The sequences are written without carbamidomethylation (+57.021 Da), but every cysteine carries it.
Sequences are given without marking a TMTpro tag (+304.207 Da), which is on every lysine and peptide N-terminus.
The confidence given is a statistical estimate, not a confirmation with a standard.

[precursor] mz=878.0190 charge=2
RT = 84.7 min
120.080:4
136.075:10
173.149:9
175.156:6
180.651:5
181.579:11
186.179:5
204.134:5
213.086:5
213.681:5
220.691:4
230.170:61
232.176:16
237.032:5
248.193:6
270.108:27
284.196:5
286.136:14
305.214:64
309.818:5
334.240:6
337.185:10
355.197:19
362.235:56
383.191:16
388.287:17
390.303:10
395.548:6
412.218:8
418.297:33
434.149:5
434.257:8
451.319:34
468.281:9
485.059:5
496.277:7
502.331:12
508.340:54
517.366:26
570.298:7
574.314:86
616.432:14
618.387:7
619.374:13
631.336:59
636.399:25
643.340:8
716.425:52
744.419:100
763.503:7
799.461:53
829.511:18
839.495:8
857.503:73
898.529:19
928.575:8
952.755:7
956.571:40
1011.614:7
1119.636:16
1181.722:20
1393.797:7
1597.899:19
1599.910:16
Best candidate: GPN(deam)GLLVYQGK
Confidence in the match: 98%
Chemical formula: C68[13C]14H133N15[15N]4O22
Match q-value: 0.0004
Protein: NADH-cytochrome b5 reductase 3 (Cyb5r3, Q9DCN2)
Location: 144-154
Neutral mass: 1754.023 Da
Annotation: imm. Y at 136.075; internal-PN(deam) at 213.086; internal-PN(deam)G at 270.108; internal-GLL at 284.196; cleaved tag at 305.214; a1 at 334.240; b1 at 362.235; internal-PN(deam)GL at 383.191; y1 at 451.319; internal-PN(deam)GLL at 496.277; y2 at 508.340; b3 at 574.314; y3-18 at 618.387; y3-17 at 619.374; b4 at 631.336; y3 at 636.399; a5 at 716.425; b5 at 744.419; y4 at 799.461; a6 at 829.511; b6-18 at 839.495; b6 at 857.503; y5 at 898.529; a7 at 928.575; b7 at 956.571; y6 at 1011.614; b8 at 1119.636; y8 at 1181.722; y10 at 1393.797

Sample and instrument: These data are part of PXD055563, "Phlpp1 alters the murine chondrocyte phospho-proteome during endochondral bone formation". Derived from Mus musculus. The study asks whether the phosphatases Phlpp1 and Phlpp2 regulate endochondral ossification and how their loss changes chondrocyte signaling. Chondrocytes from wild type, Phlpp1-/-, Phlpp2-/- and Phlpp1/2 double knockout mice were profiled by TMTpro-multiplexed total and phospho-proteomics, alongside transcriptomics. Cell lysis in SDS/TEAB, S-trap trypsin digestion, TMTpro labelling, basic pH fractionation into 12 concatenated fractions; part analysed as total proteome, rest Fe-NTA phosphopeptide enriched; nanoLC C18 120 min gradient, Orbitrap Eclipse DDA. Enzyme: trypsin.